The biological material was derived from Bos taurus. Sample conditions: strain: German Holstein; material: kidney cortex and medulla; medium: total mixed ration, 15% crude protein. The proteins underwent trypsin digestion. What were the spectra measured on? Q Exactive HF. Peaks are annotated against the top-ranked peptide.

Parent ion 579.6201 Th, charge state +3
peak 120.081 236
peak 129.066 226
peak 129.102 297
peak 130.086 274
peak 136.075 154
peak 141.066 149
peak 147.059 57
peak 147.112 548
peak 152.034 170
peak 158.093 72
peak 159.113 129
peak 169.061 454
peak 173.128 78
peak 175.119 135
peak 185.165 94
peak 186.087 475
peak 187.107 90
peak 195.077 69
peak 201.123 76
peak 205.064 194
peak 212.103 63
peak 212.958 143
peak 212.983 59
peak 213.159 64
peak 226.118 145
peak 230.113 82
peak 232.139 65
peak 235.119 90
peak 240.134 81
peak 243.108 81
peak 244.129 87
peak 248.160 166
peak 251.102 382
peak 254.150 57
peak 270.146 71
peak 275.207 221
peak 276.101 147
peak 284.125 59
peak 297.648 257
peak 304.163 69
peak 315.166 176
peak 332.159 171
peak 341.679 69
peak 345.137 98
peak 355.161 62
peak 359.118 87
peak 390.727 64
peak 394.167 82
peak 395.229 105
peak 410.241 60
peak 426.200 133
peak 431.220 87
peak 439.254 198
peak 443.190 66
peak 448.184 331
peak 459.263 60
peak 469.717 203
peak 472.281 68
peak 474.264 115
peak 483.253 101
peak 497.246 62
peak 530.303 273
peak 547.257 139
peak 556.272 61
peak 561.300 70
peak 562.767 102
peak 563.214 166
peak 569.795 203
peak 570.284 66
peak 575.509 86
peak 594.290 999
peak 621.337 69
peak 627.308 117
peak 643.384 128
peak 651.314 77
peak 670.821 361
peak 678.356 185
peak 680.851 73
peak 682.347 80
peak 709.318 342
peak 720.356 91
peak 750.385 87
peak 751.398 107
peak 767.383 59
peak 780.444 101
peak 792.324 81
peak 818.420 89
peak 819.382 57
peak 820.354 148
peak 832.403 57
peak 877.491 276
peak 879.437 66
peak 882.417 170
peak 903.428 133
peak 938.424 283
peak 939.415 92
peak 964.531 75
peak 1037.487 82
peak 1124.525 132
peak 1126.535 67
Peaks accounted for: 129.102 y1-H2O; 130.086 y1-NH3; 147.112 y1; 158.093 a2; 169.061 b2-NH3; 186.087 b2; 226.118 internal GSV-H2O; 243.108 b3; 244.129 internal GSV; 275.207 y2; 284.125 internal DPA; 297.648 y5++; 315.166 internal GSVA; 345.137 internal TQD; 355.161 y6++; 426.200 y3; 448.184 internal PAC[Trioxidation]K; 469.717 y8++; 562.767 y10++; 594.290 y5; 682.347 b8-H2O; 709.318 y6; 767.383 y15-H2O++; 820.354 y7-NH3; 938.424 y8; 1037.487 y9; 1124.525 y10; 1126.535 b12-NH3
What it could be:
  GQGSVALSVTQDPAC[Trioxidation]KK, 90%
Mods: trioxidation on C15
Calculated monoisotopic mass: 1735.8411 Da
Error: -1.5 ppm
Cleavages seen: 10 of 16
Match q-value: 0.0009
Observed mass: 1735.838 Da
Stretches of unproven order: G1-Q2, S4-L7, T10-Q11, P13-A14